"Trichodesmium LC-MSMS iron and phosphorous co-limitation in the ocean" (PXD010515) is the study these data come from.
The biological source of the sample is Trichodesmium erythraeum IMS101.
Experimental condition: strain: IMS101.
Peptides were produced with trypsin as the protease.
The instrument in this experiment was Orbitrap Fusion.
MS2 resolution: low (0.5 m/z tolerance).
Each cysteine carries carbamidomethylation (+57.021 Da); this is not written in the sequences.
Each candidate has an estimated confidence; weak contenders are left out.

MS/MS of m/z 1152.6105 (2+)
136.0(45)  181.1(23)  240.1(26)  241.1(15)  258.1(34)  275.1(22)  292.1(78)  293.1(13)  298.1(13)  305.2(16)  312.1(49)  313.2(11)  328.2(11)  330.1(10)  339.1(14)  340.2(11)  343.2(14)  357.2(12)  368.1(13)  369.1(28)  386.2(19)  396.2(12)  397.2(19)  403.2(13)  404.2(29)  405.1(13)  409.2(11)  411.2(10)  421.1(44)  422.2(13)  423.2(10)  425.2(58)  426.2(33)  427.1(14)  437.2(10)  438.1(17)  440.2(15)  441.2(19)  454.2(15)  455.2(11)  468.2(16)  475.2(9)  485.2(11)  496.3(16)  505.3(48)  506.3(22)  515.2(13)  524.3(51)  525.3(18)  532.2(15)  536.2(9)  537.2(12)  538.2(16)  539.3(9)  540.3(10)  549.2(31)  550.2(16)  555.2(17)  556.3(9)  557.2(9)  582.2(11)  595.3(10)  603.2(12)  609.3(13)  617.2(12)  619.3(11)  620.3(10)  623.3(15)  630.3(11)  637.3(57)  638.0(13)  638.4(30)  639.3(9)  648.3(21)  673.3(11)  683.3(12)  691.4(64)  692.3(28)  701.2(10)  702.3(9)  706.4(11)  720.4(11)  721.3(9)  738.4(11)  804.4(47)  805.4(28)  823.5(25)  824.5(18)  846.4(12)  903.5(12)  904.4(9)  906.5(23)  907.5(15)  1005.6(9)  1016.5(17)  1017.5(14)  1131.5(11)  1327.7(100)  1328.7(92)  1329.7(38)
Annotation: 305.2 -> y3, 404.2 -> y4, 505.3 -> y5, 691.4 -> y6, 804.4 -> y7, 903.5 -> y8, 1016.5 -> y9, 1131.5 -> y10, 1327.7 -> y12, 292.1 -> b2, 421.1 -> b3, 549.2 -> b4, 648.3 -> b5, 386.2 -> y4-H2O, 275.1 -> b2-NH3, 403.2 -> b3-H2O, 532.2 -> b4-NH3, 630.3 -> b5-H2O, 846.4 -> b7-H2O, 422.2 -> b3 isotope, 506.3 -> y5 isotope, 692.3 -> y6 isotope, 805.4 -> y7 isotope, 904.4 -> y8 isotope, 1017.5 -> y9 isotope, 1328.7 -> y12 isotope
Interpretation: YQEQVDTIPVDIVLWTVGTK
Chance of being right: 99%
Other candidates: none
PTMs: none
Chemical formula: C106H166N24O33
Theoretical neutral mass: 2303.2049 Da
Error: +0.7 ppm
Intensity explained: 39%
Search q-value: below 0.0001
Protein match: demethylphylloquinone reductase (Tery_3661, Q10YF1)
Position in protein: 233-252
Taxon: Trichodesmium erythraeum
Precursor neutral mass: 2303.206 Da